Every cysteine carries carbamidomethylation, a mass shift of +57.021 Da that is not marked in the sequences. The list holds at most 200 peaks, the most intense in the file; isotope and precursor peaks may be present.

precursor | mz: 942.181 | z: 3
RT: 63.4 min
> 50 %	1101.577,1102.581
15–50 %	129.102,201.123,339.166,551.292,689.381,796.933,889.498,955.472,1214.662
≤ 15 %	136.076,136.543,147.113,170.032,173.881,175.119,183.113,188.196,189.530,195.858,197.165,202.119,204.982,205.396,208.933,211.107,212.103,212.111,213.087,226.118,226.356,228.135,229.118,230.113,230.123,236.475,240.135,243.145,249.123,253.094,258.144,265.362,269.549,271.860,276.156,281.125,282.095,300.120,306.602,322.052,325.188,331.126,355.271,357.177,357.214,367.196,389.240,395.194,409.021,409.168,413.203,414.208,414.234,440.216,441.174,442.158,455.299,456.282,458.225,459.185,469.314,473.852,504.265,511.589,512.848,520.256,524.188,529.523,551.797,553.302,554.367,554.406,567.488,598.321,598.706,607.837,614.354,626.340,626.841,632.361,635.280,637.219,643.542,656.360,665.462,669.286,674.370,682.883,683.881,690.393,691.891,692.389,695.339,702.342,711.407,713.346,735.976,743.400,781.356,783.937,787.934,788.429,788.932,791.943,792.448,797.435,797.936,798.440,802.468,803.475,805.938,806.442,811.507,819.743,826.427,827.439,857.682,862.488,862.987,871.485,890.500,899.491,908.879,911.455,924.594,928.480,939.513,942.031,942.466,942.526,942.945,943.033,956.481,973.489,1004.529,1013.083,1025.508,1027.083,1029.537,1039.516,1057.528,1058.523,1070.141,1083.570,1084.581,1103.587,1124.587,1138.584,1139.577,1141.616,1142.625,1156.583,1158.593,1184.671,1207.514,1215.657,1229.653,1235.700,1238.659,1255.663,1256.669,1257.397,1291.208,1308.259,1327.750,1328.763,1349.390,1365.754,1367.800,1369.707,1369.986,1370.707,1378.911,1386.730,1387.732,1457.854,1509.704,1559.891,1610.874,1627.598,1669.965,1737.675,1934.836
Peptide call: EVQTNDLKEVVNKLIPDSIGKDIEK [almost certain, 99%]
Molecular formula: C123H210N32O43
Bonds covered: 21 of 24
From protein: Small ribosomal subunit protein eS1 (RPS3A, P61247)
Position in protein: 175-199
Neutral mass: 2823.521 Da
Stretches of unproven order: E1-V2, N5-L7
Fragment ions:
| m/z | ion |
|---|---|
| 1101.58 | y10+ |
| 1102.58 | y10+ 13C |
| 201.12 | a2+ |
| 129.10 | y1-H2O+ |
| 339.17 | b3-H2O+ |
| 889.50 | y8+ |
| 689.38 | y6+ |
| 551.29 | y10++ |
| 796.93 | b14-H2O++ |
| 1214.66 | y11+ |
| 243.15 | int(NK) |
| 805.94 | b14++ |
| 1103.59 | y10+ 13C2 |
| 1327.75 | y12+ |
| 797.44 | b14-H2O++ 13C |
| 1083.57 | y10-H2O+ |
| 211.11 | b2-H2O+ |
| 1156.58 | b10+ |
| 806.44 | b14++ 13C |
| 229.12 | b2+ |
| 890.50 | y8+ 13C |
| 1215.66 | y11+ 13C |
| 357.18 | b3+ |
| 504.27 | y4+ |
| 862.49 | b15++ |
| 598.32 | int(PDSIGK) |
| 1255.66 | b11+ |
| 389.24 | y3+ |
| 1004.53 | y9+ |
| 213.09 | int(PD) |
| 1057.53 | b9+ |
| 459.19 | int(QTND) |
| 1328.76 | y12+ 13C |
| 551.80 | y10++ 13C |
| 469.31 | int(NKLI) |
| 862.99 | b15++ 13C |
| 300.12 | int(PDS) |
| 669.29 | b6-H2O+ |
| 1084.58 | y10-H2O+ 13C |
| 928.48 | b8+ |
| 276.16 | y2+ |
| 1139.58 | b10-H2O+ 13C |
| 1138.58 | b10-H2O+ |
| 1369.71 | b12+ |
| 258.14 | y2-H2O+ |
| 1039.52 | b9-H2O+ |
| 230.11 | int(QT) |
| 802.47 | y7+ |
| 607.84 | y11++ |
| 331.13 | int(TND) |
| 147.11 | y1+ |
| 1058.52 | b9+ 13C |
| 1256.67 | b11+ 13C |
| 440.22 | b4-H2O+ |
| 632.36 | y5+ |
| 1370.71 | b12+ 13C |
| 871.49 | y8-H2O+ |
| 520.26 | b9-H2O++ |
| 1013.08 | y18++ |
| 911.46 | b8-NH3+ |
| 803.48 | y7+ 13C |
| 413.20 | int(IPDS) |
| 614.35 | y5-H2O+ |
| 230.12 | b2+ 13C |
| 228.14 | int(VQ) |
| 355.27 | int(KLI) |
| 357.21 | int(DLK) |
| 456.28 | int(KEVV) |
| 797.94 | b14-H2O++ 13C2 |
| 212.11 | b2-H2O+ 13C |
| 455.30 | int(VNKL) |
| 1610.87 | b14+ |
| 414.23 | int(IGKD) |
| 212.10 | int(QT-H2O) |
| 202.12 | int(QT-CO) |
| 458.23 | b4+ |

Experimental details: Source organism: Homo sapiens. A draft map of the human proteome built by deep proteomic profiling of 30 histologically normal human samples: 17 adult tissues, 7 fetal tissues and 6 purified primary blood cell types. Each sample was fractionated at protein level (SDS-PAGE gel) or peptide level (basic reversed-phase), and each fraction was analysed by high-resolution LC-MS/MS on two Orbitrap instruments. Proteins were subjected to digestion with trypsin. For these spectra the fragmentation method was HCD.